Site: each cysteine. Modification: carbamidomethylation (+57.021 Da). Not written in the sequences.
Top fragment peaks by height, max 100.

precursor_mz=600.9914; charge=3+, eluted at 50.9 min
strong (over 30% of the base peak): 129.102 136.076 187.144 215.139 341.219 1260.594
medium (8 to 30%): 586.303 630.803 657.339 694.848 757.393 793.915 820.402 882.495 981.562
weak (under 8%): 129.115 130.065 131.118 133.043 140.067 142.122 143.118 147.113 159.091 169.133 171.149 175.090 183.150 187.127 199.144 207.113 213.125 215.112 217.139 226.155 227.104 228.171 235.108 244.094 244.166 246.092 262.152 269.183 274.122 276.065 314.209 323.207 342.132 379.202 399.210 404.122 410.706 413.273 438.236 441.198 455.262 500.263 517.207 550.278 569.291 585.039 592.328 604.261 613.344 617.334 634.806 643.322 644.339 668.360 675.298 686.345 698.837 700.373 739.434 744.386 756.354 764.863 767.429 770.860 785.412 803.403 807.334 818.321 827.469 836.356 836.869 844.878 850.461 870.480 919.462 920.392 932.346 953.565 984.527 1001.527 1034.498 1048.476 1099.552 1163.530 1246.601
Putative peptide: TLVVKPEDVYAMNPPK
Confidence: 99%
Modifications: none | Calculated monoisotopic mass: 1799.9492 Da | Mass error: +1.8 ppm | Bonds covered: 14 of 15 | From protein: Myosin-3 (Myh3, P13541) | Position in protein: 69-84 | Organism: Mus musculus | Stretches of unproven order: P6-E7
Labelled peaks: 187.144 [a2] | 129.102 [y1-H2O] | 1260.594 [y11] | 215.139 [b2] | 341.219 [y3] | 136.076 [Y immonium] | 694.848 [y12 2+] | 657.339 [y6] | 793.915 [y14 2+] | 820.402 [y7] | 882.495 [b8] | 630.803 [y11 2+] | 586.303 [y5] | 981.562 [b9] | 228.171 [VK internal] | 455.262 [y4] | 314.209 [b3] | 171.149 [VV-CO internal] | 244.166 [y2] | 744.386 [y13 2+] | 199.144 [VV internal] | 410.706 [y7 2+] | 235.108 [YA internal] | 438.236 [y4-NH3] | 1034.498 [y9] | 441.198 [PEDV internal] | 342.132 [PED internal] | 323.207 [y3-H2O] | 147.113 [y1] | 207.113 [YA-CO internal] | 413.273 [b4] | 675.298 [PEDVYA internal] | 226.155 [y2-H2O] | 850.461 [y15 2+] | 227.104 [PE internal] | 246.092 [MN internal] | 604.261 [PEDVY internal] | 953.565 [a9]
Probably mixed in: ICDQWDNLGSLTHSR, 3+, precursor 601.28. Ions: 262.152 [y2] | 274.122 [b2] | 399.210 [y3] | 517.207 [b4] | 613.344 [y5] | 700.373 [y6] | 757.393 [y7] | 870.480 [y8] | 984.527 [y9] | 1099.552 [y10]

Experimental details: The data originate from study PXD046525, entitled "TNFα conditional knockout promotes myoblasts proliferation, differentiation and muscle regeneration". Sample species: Mus musculus. Sample conditions: material: primary myoblasts; genotype: floxed control (Tnf flox); time: 2 days differentiation; extract: nuclear protein fraction. The digesting enzyme was trypsin. Spectra were recorded on Orbitrap Exploris 480 using HCD fragmentation.